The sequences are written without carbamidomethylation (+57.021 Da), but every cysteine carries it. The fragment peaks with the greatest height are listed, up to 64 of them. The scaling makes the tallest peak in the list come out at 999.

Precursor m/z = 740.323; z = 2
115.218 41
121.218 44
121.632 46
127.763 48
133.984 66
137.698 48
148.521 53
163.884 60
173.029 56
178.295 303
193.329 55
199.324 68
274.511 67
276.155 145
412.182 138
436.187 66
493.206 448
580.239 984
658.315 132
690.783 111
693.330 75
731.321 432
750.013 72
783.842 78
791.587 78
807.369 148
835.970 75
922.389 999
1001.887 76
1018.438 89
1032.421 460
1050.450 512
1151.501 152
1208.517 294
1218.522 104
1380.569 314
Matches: {"VGDGTQDNLSGCEK": 0.99}
PTMs: only the fixed ones
Calculated monoisotopic mass: 1478.6307 Da
Intensity explained: 69%
Backbone bonds with an ion: 11 of 13
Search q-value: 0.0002
Measured neutral mass: 1478.631 Da
Interpreted peaks: 276.155 -> y2+, 412.182 -> b5-H2O+, 436.187 -> y3+, 493.206 -> y4+, 580.239 -> y5+, 690.783 -> y13++, 693.330 -> y6+, 731.321 -> precursor-H2O++, 807.369 -> y7+, 922.389 -> y8+, 1050.450 -> y9+, 1151.501 -> y10+, 1208.517 -> y11+, 1380.569 -> y13+

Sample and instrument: Digestion was done with trypsin. Mass spectrometer used: Orbitrap Fusion Lumos. Fragments with a clear isotope pattern were recalculated as singly charged ions.